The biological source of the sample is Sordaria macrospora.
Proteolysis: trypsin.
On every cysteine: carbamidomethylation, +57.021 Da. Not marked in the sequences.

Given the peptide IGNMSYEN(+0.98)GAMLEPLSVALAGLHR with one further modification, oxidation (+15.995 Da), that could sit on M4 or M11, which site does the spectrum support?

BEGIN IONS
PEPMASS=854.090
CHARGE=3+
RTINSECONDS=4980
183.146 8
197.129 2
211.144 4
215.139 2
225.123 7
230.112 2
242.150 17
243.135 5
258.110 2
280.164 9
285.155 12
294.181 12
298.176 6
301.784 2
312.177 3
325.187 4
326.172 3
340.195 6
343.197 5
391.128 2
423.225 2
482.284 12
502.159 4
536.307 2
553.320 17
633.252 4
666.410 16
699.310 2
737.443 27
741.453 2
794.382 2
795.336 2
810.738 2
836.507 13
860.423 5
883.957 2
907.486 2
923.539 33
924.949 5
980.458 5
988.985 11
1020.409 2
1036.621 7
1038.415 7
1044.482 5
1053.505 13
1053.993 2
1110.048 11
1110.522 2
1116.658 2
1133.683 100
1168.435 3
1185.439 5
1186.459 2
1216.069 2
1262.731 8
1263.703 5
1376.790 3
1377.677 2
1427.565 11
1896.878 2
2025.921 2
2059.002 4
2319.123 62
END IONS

Assigned site M11: IGNMSYEN(+0.98)GAM(+15.99)LEPLSVALAGLHR. Judged by b7 at 795.336 and b10 at 1038.415, the fit is to M11 and not to M4.

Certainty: probable
Marked peaks:
y2: 312.177
y4: 482.284
y5: 553.320
y6: 666.410
y7: 737.443
y8: 836.507
y9: 923.539
y10: 1036.621
y11: 1133.683
y12: 1262.731
b3: 285.155
b7: 795.336
b10: 1038.415
b11: 1185.439
b13: 1427.565
y6-NH3^2+: 325.187
y11-NH3: 1116.658
b10-H2O: 1020.409
b11-NH3: 1168.435
internal PL: 211.144
internal LE-CO: 215.139
internal LE-H2O: 225.123
internal LAG: 242.150
internal LE: 243.135
internal PLS-H2O: 280.164
internal PLS: 298.176
internal N(+0.98)GAM(+15.99): 391.128